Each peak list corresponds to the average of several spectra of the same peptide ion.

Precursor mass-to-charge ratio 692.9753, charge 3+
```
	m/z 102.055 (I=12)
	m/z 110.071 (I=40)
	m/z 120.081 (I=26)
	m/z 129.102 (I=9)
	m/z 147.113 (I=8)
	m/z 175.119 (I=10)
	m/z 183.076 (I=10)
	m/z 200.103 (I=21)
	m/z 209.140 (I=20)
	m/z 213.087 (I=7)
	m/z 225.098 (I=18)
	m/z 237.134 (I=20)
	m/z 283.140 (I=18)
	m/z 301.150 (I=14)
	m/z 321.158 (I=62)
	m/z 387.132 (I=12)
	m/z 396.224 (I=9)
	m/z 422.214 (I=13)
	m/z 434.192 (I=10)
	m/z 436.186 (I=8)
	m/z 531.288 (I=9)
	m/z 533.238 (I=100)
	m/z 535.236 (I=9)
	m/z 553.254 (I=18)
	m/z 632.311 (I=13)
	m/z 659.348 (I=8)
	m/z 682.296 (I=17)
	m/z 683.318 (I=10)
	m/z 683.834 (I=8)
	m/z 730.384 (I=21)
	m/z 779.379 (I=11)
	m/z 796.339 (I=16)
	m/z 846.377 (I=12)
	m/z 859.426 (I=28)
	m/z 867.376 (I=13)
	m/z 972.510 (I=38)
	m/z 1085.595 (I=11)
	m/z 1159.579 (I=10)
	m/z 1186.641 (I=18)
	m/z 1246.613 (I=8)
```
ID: HVANMENANSTEFVPDC[+71.0371]K - confident, 99%
Elemental formula: C86H133N25O31S2 | Theoretical neutral mass: 2075.9041 Da | Cleavages seen: 12 of 17 | Taxon: Escherichia coli
Ion assignments:
```
	m/z 102.055 (I=12) = imm E
	m/z 110.071 (I=40) = imm H
	m/z 120.081 (I=26) = imm F
	m/z 129.102 (I=9) = y1-H2O
	m/z 147.113 (I=8) = y1
	m/z 175.119 (I=10) = ?
	m/z 183.076 (I=10) = ?
	m/z 200.103 (I=21) = ?
	m/z 209.140 (I=20) = a2
	m/z 213.087 (I=7) = PD internal
	m/z 225.098 (I=18) = ?
	m/z 237.134 (I=20) = b2
	m/z 283.140 (I=18) = ?
	m/z 301.150 (I=14) = ?
	m/z 321.158 (I=62) = y2
	m/z 387.132 (I=12) = PDC[+71.0371] internal
	m/z 396.224 (I=9) = ?
	m/z 422.214 (I=13) = b4
	m/z 434.192 (I=10) = b8(2+)
	m/z 436.186 (I=8) = y3
	m/z 531.288 (I=9) = ?
	m/z 533.238 (I=100) = y4
	m/z 535.236 (I=9) = ?
	m/z 553.254 (I=18) = b5
	m/z 632.311 (I=13) = y5
	m/z 659.348 (I=8) = ?
	m/z 682.296 (I=17) = b6
	m/z 683.318 (I=10) = ?
	m/z 683.834 (I=8) = ?
	m/z 730.384 (I=21) = ?
	m/z 779.379 (I=11) = y6
	m/z 796.339 (I=16) = b7
	m/z 846.377 (I=12) = ?
	m/z 859.426 (I=28) = ?
	m/z 867.376 (I=13) = b8
	m/z 972.510 (I=38) = ?
	m/z 1085.595 (I=11) = ?
	m/z 1159.579 (I=10) = ?
	m/z 1186.641 (I=18) = ?
	m/z 1246.613 (I=8) = ?
```

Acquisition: organism=Escherichia coli. Fragmented using HCD.